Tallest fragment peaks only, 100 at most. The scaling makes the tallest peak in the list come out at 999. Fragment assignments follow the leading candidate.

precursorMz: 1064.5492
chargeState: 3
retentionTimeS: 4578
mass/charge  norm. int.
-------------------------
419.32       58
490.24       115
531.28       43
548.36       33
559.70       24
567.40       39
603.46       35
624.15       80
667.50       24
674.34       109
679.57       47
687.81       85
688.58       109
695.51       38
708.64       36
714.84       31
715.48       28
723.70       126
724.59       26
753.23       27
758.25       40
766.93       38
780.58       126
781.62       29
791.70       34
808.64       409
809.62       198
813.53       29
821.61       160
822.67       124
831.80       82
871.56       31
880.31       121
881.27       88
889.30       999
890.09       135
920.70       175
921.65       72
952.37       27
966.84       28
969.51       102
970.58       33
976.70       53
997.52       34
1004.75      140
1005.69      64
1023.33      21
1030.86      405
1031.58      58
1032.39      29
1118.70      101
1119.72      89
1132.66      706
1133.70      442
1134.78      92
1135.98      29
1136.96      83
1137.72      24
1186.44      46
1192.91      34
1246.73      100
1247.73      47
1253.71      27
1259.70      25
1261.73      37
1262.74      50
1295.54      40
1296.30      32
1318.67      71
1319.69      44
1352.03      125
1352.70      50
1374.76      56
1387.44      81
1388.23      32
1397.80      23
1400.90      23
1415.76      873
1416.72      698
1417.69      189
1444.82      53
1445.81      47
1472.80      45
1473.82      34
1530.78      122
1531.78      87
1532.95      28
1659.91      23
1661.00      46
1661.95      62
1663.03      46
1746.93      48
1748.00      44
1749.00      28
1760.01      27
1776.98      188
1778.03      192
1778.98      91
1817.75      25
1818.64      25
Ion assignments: 419.32: y3, 490.24: y4, 548.36: b2, 603.46: y5, 667.50: a3, 674.34: y6, 687.81: b9(2+), 695.51: b3, 708.64: y13(2+), 723.70: b10(2+), 780.58: a4, 808.64: b4, 809.62: b4+i, 821.61: y7, 831.80: b12(2+), 880.31: b13-H2O(2+), 889.30: b13(2+), 920.70: y8, 921.65: y8+i, 1004.75: b6, 1005.69: b6+i, 1030.86: b16(2+), 1118.70: b7, 1119.72: b7+i, 1132.66: y10, 1133.70: y10+i, 1136.96: b18(2+), 1192.91: y22(2+), 1246.73: b8, 1247.73: b8+i, 1259.70: b20(2+), 1261.73: y11, 1318.67: y12, 1319.69: y12+i, 1352.03: b22(2+), 1374.76: b9, 1387.44: b23(2+), 1400.90: y25(2+), 1415.76: y13, 1416.72: y13+i, 1530.78: y14, 1531.78: y14+i, 1659.91: y15, 1661.95: b12, 1663.03: b12+i, 1746.93: y16, 1748.00: y16+i, 1776.98: b13, 1778.03: b13+i
ID: [iTRAQ8plex]-SRFLPVNQQASEDPGEPDVFAIAPFR
Match confidence: 0.99
Mods: an iTRAQ 8-plex tag on the N-terminus | Elemental formula: C137[13C]7H219N38[15N]O43 | Theoretical neutral mass: 3190.6354 Da | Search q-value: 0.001 | Precursor neutral mass: 3190.626 Da | Order not fixed by the main ion series: P5-V6, P17-D18, P24-R26

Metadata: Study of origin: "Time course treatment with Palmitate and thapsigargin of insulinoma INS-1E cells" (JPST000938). Taxonomy: Rattus rattus. Digestion was done with trypsin. Instrument: LTQ Orbitrap Velos (fragmentation by CID). Fragment m/z values are accurate only to about 0.5.